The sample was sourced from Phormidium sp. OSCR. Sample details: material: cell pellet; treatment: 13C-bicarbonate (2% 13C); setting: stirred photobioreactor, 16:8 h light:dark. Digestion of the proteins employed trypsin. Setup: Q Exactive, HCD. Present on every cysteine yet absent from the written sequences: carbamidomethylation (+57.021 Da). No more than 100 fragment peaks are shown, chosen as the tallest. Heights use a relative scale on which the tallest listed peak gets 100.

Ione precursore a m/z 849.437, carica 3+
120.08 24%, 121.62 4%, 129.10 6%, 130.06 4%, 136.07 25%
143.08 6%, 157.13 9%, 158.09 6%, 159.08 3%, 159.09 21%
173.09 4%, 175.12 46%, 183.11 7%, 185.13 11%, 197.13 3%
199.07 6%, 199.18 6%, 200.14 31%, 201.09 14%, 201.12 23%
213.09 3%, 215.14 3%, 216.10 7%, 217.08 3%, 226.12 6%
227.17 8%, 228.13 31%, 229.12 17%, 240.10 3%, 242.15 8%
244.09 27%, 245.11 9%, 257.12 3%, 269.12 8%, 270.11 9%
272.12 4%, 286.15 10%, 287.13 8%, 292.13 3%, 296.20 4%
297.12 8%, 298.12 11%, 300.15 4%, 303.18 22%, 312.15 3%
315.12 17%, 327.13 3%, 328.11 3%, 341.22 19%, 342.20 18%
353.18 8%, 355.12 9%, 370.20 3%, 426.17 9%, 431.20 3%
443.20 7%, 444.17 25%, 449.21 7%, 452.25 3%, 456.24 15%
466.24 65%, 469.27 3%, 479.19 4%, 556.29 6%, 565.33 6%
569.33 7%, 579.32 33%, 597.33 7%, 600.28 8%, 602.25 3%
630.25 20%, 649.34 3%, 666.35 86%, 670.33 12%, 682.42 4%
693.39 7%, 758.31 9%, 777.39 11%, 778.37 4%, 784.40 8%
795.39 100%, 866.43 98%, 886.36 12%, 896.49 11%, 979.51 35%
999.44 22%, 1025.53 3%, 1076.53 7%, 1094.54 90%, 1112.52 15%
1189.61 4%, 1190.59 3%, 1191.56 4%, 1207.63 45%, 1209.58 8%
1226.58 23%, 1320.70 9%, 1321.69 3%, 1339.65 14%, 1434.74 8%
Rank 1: GDAAEWQQLLNLLDLAESLYQR (confidence 0.99)
Bonds covered: 19 of 21; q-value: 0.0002; Precursor neutral mass: 2545.289 Da
Assigned peaks: {"y1": 175.12, "y2": 303.18, "y3": 466.24, "y4": 579.32, "y5": 666.35, "y6": 795.39, "y7": 866.43, "y8": 979.51, "y9": 1094.54, "y10": 1207.63, "y11": 1320.70, "y12": 1434.74, "b3": 244.09, "b4": 315.12, "b5": 444.17, "b6": 630.25, "b7": 758.31, "b8": 886.36, "b9": 999.44, "b10": 1112.52, "b11": 1226.58, "b12": 1339.65, "y1-NH3": 158.09, "y2-NH3": 286.15, "y3-NH3": 449.21, "y6-H2O": 777.39, "y6-NH3": 778.37, "y9-H2O": 1076.53, "y10-H2O": 1189.61, "y10-NH3": 1190.59, "b4-H2O": 297.12, "a3": 216.10, "a4": 287.13, "a6": 602.25, "internal-AA": 143.08, "internal-LA-CO": 157.13, "internal-AE-CO": 173.09, "internal-SL-H2O": 183.11, "internal-LA": 185.13, "internal-ES-H2O": 199.07, "internal-LL-CO": 199.18, "internal-LN-CO": 200.14, "internal-AE": 201.09, "internal-SL": 201.12, "internal-ES": 217.08, "internal-LL": 227.17, "internal-LN": 228.13, "internal-LD": 229.12, "internal-QL": 242.15, "internal-QQ": 257.12, "internal-AAE": 272.12, "internal-YQ": 292.13, "internal-DLA": 300.15, "internal-LLN": 341.22, "internal-LLD": 342.20, "internal-QQL": 370.20, "internal-WQQ": 443.20, "internal-NLLD": 456.24, "internal-QLLN": 469.27, "internal-WQQL": 556.29, "imm Y": 136.07, "imm W": 159.09}